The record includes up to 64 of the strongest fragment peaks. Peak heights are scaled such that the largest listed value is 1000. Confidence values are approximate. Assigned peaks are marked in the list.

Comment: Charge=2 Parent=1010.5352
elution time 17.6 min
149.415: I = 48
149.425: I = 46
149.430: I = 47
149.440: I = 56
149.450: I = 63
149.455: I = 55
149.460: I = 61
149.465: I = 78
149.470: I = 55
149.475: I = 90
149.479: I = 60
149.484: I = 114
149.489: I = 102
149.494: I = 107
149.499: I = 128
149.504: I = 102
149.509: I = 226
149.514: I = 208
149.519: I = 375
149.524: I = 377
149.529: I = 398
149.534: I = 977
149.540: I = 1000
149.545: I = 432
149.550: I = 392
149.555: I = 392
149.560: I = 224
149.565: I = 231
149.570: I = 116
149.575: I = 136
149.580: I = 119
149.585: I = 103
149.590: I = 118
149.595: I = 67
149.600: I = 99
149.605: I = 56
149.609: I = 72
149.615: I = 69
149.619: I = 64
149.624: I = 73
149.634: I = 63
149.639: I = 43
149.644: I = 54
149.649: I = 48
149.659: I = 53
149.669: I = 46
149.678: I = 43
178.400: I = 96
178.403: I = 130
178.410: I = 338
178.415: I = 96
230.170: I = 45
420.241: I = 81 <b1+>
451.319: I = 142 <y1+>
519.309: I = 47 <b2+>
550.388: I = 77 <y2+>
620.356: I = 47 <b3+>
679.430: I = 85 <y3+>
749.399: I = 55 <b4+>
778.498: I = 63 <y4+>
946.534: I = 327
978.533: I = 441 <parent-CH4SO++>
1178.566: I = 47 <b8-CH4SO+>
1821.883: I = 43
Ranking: {"(+304.21)-DVTEM(+15.99)M(+15.99)AQVEVK(+304.21)": 0.90}
Modified residues: a TMTpro tag on the N-terminus, oxidation on M5, oxidation on M6 and a TMTpro tag on K12
Theoretical neutral mass: 2019.0514 Da
Error: +2.2 ppm
Matched intensity: 11%
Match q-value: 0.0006
Species: Homo sapiens
Neutral mass: 2019.056 Da
Order not fixed by the main ion series: M5-Q8

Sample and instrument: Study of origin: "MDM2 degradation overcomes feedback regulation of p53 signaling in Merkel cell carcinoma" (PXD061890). Sample origin: Homo sapiens. The proteins underwent trypsin digestion. Instrument and fragmentation method: Orbitrap Fusion Lumos, HCD.